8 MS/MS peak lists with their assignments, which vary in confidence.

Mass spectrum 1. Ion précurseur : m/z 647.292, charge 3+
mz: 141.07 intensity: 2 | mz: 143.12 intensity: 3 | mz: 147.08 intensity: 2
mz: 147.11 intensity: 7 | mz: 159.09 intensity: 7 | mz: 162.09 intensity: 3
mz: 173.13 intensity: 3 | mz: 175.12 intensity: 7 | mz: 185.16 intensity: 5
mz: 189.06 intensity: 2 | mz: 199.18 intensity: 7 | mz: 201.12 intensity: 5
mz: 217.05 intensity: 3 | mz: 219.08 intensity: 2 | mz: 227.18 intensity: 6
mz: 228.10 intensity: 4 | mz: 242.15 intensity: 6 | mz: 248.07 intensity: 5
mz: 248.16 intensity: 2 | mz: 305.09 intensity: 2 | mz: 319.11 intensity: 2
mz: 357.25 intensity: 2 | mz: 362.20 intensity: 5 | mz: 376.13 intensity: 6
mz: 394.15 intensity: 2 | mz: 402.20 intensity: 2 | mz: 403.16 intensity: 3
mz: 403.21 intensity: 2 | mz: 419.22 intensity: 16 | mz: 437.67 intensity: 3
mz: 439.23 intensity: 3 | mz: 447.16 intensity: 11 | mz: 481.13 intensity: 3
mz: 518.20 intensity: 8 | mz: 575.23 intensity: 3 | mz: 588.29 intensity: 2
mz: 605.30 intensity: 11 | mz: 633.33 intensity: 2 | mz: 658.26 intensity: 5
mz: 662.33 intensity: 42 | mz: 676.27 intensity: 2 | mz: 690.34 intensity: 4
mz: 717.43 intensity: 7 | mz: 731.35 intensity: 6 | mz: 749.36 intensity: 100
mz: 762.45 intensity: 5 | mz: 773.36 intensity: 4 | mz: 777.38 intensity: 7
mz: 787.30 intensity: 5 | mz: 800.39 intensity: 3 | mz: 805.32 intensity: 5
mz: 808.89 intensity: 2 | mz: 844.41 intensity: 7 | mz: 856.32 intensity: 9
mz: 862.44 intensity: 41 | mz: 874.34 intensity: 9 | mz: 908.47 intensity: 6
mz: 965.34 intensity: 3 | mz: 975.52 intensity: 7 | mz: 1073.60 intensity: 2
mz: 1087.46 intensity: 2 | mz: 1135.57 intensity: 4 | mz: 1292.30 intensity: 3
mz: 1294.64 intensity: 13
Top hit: [+57.0215]-SC[+57.0215]AAAGTEC[+57.0215]LISGWGNTK
Confidence in the match: moderate, 70%
Interpreted peaks: {"y1": 147.11, "imm W": 159.09, "IS-CO internal": 173.13, "LI-CO internal": 199.18, "IS internal": 201.12, "LI internal": 227.18, "y2": 248.16, "b2": 305.09, "y3": 362.20, "b3": 376.13, "y4-NH3": 402.20, "EC[+57.0215]L internal": 403.16, "y4": 419.22, "b4": 447.16, "b5": 518.20, "b6": 575.23, "y5": 605.30, "b7-H2O": 658.26, "y6": 662.33, "b7": 676.27, "y7-H2O": 731.35, "y7": 749.36, "b8-H2O": 787.30, "b8": 805.32, "y8": 862.44, "b9": 965.34, "y9": 975.52, "y10": 1135.57}

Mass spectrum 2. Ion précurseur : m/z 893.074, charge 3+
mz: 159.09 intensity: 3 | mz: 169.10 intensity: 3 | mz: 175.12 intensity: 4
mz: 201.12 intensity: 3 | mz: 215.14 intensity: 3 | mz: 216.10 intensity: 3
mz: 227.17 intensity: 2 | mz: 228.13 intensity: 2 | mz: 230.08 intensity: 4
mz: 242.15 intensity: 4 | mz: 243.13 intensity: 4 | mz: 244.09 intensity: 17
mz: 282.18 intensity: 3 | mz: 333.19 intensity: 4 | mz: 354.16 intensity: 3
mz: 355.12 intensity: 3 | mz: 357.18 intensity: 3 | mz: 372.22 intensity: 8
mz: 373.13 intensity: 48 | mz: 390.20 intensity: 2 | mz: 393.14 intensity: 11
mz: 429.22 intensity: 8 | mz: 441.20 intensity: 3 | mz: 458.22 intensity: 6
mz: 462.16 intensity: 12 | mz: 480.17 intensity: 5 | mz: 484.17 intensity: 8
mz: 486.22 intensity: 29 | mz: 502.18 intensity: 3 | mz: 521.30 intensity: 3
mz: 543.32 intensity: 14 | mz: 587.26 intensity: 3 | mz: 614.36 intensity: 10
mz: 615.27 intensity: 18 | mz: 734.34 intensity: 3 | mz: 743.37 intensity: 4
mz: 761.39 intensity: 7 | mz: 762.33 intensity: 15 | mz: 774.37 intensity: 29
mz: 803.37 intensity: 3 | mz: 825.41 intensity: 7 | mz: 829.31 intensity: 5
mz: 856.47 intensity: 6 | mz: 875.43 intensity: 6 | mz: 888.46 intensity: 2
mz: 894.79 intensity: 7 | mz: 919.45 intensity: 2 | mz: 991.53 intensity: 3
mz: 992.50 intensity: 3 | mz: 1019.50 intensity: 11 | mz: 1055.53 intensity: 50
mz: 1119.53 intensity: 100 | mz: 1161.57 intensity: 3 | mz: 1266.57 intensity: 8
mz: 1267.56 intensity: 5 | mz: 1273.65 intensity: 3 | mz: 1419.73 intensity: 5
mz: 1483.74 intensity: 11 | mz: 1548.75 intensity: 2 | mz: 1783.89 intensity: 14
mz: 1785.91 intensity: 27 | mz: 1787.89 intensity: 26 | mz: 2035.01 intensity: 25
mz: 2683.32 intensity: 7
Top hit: NDYSYWLSTPALM[+31.9898]PMNM[+15.9949]APITGR
Confidence in the match: weak, 55%
Competing matches: NDYSYWLSTPALMPM[+31.9898]NM[+15.9949]APITGR, very weak, 30%
Positional isomers that this scan does not fully resolve.
Interpreted peaks (top candidate): {"imm W": 159.09, "y1": 175.12, "b2": 230.08, "PAL internal": 282.18, "y3": 333.19, "STPA internal": 357.18, "b3": 393.14, "y8-H2O++": 429.22, "b4-H2O": 462.16, "b4": 480.17, "y5": 543.32, "y6": 614.36, "y7": 761.39, "y14++": 774.37, "b6": 829.31, "y8": 875.43, "y11": 1266.57, "y14-CH4SO": 1483.74}

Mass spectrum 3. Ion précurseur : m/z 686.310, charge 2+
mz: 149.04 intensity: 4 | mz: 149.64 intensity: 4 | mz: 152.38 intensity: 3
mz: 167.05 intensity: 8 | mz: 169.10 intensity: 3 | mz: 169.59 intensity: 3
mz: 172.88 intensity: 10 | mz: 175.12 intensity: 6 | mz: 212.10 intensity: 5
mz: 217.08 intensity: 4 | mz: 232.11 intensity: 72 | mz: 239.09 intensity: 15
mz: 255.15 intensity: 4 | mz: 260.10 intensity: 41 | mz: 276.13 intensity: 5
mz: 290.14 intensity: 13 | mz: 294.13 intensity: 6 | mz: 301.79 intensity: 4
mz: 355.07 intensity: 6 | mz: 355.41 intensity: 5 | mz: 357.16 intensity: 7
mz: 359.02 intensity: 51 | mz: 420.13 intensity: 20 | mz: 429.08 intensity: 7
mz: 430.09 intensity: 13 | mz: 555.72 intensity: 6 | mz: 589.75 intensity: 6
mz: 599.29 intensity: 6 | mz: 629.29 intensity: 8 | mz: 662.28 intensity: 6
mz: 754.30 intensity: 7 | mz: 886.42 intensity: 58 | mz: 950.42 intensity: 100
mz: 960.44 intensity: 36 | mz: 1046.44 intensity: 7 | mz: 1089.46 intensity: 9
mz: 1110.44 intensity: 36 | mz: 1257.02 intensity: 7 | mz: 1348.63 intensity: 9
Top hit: GGPAEGQLQEN[+0.9840]DR
Confidence in the match: strong, 90%
Competing matches: GGPAEGQLQ[+0.9840]ENDR, very weak, 5%
Positional isomers that this scan does not fully resolve.
Interpreted peaks (top candidate): {"y1": 175.12, "b3": 212.10, "y2": 290.14, "y11++": 629.29, "y5": 662.28, "b10-NH3": 950.42, "y8": 960.44, "y9": 1089.46}

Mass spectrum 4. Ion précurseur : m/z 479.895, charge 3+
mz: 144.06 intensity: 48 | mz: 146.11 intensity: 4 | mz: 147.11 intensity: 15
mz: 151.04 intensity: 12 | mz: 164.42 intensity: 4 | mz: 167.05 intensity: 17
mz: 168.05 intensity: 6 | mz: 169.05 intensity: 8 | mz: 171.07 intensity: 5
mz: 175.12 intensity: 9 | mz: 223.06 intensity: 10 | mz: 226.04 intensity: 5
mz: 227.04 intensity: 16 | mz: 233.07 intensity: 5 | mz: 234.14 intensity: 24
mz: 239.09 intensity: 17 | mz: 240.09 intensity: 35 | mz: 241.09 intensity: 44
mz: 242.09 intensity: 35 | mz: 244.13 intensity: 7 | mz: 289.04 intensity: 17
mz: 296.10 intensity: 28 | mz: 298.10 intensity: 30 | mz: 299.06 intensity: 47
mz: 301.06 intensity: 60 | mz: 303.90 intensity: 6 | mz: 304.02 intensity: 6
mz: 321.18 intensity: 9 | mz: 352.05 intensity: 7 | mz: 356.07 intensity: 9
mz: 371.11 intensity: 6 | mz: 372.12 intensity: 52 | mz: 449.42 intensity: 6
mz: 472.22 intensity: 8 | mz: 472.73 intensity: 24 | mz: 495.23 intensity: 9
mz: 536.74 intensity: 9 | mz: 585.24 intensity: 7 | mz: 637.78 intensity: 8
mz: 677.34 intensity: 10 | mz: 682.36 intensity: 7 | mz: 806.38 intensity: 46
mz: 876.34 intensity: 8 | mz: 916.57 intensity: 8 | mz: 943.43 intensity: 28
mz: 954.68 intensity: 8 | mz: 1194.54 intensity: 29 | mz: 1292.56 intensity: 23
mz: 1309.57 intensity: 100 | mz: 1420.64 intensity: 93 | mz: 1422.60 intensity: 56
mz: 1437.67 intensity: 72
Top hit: KN[+0.9840]NHHEENISSK
Confidence in the match: strong, 85%
Competing matches: KNN[+0.9840]HHEENISSK, very weak, 10%
Positional isomers that this scan does not fully resolve.
Interpreted peaks (top candidate): {"y1": 147.11, "b3-NH3++": 171.07, "y2": 234.14, "b2": 244.13, "y3": 321.18, "y8++": 472.22, "b4": 495.23, "b11-NH3++": 637.78, "y6": 677.34, "y7": 806.38, "y8": 943.43, "y10": 1194.54, "y11-NH3": 1292.56, "y11": 1309.57, "precursor": 1437.67}

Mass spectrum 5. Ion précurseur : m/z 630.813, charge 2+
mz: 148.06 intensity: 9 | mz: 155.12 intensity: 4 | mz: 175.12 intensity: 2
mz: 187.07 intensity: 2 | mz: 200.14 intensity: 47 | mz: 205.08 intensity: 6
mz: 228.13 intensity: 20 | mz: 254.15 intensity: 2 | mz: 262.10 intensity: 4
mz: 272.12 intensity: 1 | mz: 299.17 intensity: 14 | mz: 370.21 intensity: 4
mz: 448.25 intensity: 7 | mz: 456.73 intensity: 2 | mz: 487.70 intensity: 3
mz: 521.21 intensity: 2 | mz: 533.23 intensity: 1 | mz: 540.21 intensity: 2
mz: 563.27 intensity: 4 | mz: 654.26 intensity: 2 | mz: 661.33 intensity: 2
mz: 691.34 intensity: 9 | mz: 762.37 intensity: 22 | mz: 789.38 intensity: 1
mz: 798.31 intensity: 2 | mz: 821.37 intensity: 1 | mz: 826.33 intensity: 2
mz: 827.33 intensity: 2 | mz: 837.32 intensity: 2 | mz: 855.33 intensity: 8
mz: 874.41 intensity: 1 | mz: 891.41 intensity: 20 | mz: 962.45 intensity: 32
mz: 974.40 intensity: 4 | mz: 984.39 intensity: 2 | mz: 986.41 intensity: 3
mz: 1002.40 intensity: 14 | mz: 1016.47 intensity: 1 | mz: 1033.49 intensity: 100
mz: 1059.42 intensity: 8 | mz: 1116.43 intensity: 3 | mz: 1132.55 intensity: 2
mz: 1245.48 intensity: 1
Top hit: [+57.0215]-AVAAEAQDTATR
Confidence in the match: moderate, 80%
Interpreted peaks: {"y1": 175.12, "a2": 200.14, "b2": 228.13, "AAE internal": 272.12, "b3": 299.17, "b4": 370.21, "y4": 448.25, "y5": 563.27, "y6": 691.34, "y7": 762.37, "y8": 891.41, "y9": 962.45, "y10-NH3": 1016.47, "y10": 1033.49, "y11": 1132.55}

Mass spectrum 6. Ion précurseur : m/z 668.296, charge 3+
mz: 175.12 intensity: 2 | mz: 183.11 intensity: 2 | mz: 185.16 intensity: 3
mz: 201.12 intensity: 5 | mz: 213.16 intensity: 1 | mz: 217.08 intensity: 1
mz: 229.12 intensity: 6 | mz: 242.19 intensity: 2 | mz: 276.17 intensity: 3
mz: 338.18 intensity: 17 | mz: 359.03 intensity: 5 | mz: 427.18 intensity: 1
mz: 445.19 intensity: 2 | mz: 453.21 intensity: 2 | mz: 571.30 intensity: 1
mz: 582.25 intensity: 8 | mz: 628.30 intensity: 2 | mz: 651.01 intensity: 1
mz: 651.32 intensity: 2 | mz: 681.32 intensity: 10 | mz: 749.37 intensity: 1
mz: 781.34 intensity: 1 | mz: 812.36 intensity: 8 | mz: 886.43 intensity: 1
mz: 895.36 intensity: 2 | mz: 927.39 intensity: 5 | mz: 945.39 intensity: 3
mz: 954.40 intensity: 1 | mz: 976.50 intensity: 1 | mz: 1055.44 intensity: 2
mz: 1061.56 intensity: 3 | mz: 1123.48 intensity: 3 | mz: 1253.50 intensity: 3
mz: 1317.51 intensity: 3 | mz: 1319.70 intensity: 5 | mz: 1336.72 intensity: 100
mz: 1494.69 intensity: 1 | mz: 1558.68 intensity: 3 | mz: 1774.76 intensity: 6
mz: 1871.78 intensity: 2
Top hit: LDSELKN[+0.9840]M[+15.9949]QDMVEDYR
Confidence in the match: very strong, 98%
Interpreted peaks: {"y1": 175.12, "a2": 201.12, "b2": 229.12, "y2": 338.18, "b4-H2O": 427.18, "b4": 445.19, "y3": 453.21, "y4": 582.25, "y5": 681.32, "y6": 812.36, "y7": 927.39, "y15++": 945.39, "y8": 1055.44, "y10-CH4SO": 1253.50, "y10": 1317.51, "y12-CH4SO": 1494.69, "y12": 1558.68, "y14": 1774.76, "y15-H2O": 1871.78}

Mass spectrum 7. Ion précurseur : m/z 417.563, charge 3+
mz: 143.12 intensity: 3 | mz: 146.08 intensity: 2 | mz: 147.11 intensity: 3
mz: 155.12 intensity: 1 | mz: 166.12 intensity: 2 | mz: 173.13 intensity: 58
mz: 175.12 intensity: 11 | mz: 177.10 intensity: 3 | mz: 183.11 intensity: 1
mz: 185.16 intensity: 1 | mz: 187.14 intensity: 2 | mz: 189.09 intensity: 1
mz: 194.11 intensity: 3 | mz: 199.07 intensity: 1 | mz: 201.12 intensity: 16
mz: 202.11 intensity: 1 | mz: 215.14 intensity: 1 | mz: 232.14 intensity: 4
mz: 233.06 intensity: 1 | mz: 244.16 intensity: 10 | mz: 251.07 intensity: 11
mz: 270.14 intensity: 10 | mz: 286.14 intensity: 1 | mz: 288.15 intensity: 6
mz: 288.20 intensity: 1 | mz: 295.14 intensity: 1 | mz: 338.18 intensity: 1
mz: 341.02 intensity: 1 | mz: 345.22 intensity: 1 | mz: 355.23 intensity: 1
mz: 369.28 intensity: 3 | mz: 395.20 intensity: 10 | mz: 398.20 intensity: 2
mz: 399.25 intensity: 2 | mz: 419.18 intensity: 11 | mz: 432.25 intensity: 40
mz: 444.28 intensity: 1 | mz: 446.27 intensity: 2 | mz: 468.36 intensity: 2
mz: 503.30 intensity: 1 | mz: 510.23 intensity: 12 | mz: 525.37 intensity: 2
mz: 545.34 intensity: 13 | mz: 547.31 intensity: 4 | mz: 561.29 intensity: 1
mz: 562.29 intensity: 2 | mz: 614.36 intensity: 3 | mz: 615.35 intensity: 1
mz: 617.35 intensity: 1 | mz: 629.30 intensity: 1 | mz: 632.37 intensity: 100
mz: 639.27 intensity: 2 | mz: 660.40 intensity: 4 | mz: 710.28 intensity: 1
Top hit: K[+14.0157]LLVGSEDYGR
Confidence in the match: weak, 40%
Interpreted peaks: {"y1": 175.12, "y2": 232.14, "b3": 369.28, "y3": 395.20, "b4": 468.36, "y4": 510.23, "b5": 525.37, "y5": 639.27}

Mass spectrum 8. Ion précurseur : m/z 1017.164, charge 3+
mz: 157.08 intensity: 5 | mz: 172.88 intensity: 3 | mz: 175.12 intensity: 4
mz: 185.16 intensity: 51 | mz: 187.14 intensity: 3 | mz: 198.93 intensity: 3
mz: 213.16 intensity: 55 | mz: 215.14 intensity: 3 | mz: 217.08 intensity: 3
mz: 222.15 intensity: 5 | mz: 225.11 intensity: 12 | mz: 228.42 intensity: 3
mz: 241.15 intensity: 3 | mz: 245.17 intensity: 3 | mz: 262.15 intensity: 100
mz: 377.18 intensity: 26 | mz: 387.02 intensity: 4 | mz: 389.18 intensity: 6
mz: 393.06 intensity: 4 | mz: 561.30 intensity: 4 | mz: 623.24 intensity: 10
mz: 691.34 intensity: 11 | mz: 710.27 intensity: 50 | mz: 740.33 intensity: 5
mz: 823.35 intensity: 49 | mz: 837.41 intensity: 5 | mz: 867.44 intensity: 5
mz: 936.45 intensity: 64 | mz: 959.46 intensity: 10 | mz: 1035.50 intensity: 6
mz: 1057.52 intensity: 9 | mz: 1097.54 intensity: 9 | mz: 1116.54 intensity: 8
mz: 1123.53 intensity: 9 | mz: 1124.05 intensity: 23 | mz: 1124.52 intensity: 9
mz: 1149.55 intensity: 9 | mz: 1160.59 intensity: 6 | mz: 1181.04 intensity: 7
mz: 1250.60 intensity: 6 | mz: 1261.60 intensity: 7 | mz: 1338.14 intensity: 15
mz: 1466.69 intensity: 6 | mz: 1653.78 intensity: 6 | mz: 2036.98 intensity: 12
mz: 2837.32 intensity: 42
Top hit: VLYDAEISQIHQSVTDTNVILSMDN[+0.9840]SR
Confidence in the match: very strong, 99%
Interpreted peaks: {"y1": 175.12, "a2": 185.16, "b2": 213.16, "TD internal": 217.08, "y2": 262.15, "y3": 377.18, "y5": 623.24, "y6": 710.27, "y7": 823.35, "y8": 936.45, "y17++": 959.46, "y9": 1035.50, "b19++": 1057.52, "y20++": 1123.53, "y10": 1149.55, "y11": 1250.60, "y13": 1466.69, "y25": 2837.32}

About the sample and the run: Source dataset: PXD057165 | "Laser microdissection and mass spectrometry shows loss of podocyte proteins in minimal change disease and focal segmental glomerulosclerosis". Material from Homo sapiens was analysed. Enzyme: trypsin. Acquired on Q Exactive.